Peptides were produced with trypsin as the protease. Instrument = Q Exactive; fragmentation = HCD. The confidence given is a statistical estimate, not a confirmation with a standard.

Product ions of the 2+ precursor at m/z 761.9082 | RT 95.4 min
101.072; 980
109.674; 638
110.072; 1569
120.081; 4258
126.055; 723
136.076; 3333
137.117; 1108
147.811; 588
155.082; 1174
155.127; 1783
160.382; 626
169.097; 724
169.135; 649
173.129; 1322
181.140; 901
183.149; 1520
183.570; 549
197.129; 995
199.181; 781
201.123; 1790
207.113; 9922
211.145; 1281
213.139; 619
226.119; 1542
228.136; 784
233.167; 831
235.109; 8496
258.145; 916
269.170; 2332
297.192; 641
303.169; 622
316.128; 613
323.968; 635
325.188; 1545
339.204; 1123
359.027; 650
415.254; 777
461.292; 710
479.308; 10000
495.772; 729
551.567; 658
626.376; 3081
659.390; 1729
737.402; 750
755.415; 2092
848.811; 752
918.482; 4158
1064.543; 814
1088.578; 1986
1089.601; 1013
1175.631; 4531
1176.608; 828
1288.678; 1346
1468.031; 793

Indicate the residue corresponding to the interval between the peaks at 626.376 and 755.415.
A residue mass of 129.043, that of glutamate (E), matches the observed gap of 129.039.

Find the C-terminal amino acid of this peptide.
Lysine, symbol K.

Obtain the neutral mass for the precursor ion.
Multiplying (m/z − 1.00728) by 2 gives a neutral mass of 1521.802 Da.

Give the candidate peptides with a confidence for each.
SFLSGLYEFPLNK[+8.0142]
Conf.: 99%

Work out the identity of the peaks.
imm(F) = 120.081, imm(Y) = 136.076, y1-H2O+ = 137.117, y1+ = 155.127, int. LS-CO = 173.129, int. PL-CO = 183.149, int. LS = 201.123, a2+ = 207.113, int. PL = 211.145, int. LN = 228.136, b2+ = 235.109, int. LSG = 258.145, y2+ = 269.170, int. PLN = 325.188, y4+ = 479.308, y5+ = 626.376, y6-H2O+ = 737.402, y6+ = 755.415, y7+ = 918.482, y9+ = 1088.578, y10+ = 1175.631

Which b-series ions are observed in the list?
b2.

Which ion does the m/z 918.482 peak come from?
The peak at m/z 918.482 comes from y7+, that is, the last 7 residues (YEFPLNK), charge 1+.

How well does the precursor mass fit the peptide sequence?
Compared with the calculated m/z (761.9052), the error amounts to +3.9 ppm.